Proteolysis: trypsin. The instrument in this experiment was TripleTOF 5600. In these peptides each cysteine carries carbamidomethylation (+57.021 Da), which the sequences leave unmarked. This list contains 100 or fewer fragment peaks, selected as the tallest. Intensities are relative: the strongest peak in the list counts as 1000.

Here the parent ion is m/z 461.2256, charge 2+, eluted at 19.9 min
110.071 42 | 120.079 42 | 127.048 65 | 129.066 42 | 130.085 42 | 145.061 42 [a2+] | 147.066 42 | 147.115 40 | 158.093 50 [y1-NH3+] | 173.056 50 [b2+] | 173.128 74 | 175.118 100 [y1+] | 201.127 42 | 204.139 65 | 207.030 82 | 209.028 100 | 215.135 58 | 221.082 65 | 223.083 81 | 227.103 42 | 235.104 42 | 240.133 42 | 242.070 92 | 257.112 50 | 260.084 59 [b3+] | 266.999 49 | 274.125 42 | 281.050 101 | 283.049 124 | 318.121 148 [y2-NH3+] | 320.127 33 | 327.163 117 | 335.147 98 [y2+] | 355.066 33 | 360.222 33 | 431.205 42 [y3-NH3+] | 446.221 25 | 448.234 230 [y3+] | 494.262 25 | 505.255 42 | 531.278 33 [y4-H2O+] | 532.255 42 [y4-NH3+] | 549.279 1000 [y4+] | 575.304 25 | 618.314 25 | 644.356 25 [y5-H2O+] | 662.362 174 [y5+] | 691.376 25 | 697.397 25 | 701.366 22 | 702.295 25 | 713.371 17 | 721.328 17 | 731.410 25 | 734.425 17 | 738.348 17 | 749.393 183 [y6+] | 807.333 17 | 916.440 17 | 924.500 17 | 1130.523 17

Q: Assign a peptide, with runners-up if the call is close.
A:
- GDSLTLCR, 99%